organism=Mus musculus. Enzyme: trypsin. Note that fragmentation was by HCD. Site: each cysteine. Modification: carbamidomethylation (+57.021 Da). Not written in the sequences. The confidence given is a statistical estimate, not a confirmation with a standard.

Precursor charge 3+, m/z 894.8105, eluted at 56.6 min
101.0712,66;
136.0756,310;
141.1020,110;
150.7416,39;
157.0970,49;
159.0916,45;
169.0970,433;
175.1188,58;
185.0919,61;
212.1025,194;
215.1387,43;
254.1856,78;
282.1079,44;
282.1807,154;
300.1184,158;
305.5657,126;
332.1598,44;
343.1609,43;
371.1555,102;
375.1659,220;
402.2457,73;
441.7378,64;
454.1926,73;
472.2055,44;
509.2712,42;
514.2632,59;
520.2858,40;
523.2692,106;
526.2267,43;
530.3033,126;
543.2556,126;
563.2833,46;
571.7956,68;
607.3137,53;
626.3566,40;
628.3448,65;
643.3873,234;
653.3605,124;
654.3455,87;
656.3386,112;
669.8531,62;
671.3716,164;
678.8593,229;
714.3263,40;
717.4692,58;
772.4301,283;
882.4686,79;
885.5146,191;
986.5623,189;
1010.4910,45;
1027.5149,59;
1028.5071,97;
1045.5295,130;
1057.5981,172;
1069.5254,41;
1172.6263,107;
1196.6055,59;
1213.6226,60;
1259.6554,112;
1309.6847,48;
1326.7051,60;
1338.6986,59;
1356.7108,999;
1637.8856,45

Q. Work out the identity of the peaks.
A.
m/z 175.1188: y1
m/z 402.2457: y3
m/z 530.3033: y4
m/z 643.3873: y5
m/z 772.4301: y6
m/z 885.5146: y7
m/z 986.5623: y8
m/z 1057.5981: y9
m/z 1172.6263: y10
m/z 1259.6554: y11
m/z 1356.7108: y12
m/z 678.8593: y12(2+)
m/z 1637.8856: y15
m/z 671.3716: b6
m/z 882.4686: b8
m/z 441.7378: b8(2+)
m/z 1045.5295: b9
m/z 523.2692: b9(2+)
m/z 571.7956: b10(2+)
m/z 1213.6226: b11
m/z 607.3137: b11(2+)
m/z 1326.7051: b12
m/z 626.3566: y5-NH3
m/z 1338.6986: y12-H2O
m/z 669.8531: y12-H2O(2+)
m/z 653.3605: b6-H2O
m/z 654.3455: b6-NH3
m/z 1027.5149: b9-H2O
m/z 1028.5071: b9-NH3
m/z 514.2632: b9-H2O(2+)
m/z 563.2833: b10-NH3(2+)
m/z 1309.6847: b12-NH3
m/z 101.0712: a1
m/z 141.1020: internal-PA-CO
m/z 157.0970: internal-PS-CO
m/z 169.0970: internal-PA
m/z 185.0919: internal-PS
m/z 212.1025: internal-PN
m/z 215.1387: internal-TL
m/z 282.1079: internal-PSD-H2O
m/z 282.1807: internal-PAI
m/z 300.1184: internal-PSD
m/z 332.1598: internal-YPA
m/z 371.1555: internal-PSDA
m/z 375.1659: internal-PNY
m/z 472.2055: internal-PSDAT
m/z 543.2556: internal-PNYPA
m/z 656.3386: internal-PNYPAI
m/z 136.0756: immonium Y

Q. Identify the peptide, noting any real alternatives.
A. {"QDKVSLPNYPAIPSDATLEIQNLR": 0.99}